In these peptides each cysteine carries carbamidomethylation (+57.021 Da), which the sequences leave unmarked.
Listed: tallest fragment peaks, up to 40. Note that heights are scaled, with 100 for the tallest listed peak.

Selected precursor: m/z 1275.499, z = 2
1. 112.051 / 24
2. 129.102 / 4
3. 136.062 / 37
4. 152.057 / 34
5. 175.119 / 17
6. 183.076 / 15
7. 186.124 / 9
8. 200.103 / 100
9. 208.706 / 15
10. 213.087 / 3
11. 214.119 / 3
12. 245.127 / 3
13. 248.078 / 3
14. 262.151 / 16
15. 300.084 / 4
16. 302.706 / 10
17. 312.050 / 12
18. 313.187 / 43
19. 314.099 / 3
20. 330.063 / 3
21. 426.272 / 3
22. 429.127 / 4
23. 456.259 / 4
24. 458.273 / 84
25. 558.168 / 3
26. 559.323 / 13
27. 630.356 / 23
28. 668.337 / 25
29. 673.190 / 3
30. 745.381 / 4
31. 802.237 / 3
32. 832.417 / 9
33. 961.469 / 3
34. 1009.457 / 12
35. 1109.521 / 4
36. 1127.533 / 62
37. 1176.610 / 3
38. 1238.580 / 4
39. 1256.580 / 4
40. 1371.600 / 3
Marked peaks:
- y1, 175.119
- b2-NH3, 183.076
- b2, 200.103
- y2-NH3, 245.127
- y2, 262.151
- b3, 313.187
- b4, 426.272
- y4, 458.273
- y5, 559.323
- y6, 630.356
- y7, 745.381
- y8, 832.417
- y9, 961.469
- y11-H3PO4, 1127.533
- y12-H3PO4, 1256.580
- y13-H3PO4, 1371.600
Plausible peptides:
1. AQIIDS[+79.9663]DEEDEPS[+79.9663]ESDATPVSR, secure, 99%
Calculated mass: 2548.9731 Da
Backbone bonds with an ion: 11 of 21
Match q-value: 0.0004
Organism: Neurospora crassa

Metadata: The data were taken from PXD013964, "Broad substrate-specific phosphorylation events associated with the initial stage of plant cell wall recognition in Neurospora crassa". Sample: Neurospora crassa. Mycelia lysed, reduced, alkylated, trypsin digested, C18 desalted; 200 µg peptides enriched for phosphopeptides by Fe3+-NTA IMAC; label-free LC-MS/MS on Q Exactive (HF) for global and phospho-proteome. Digestion enzyme: trypsin.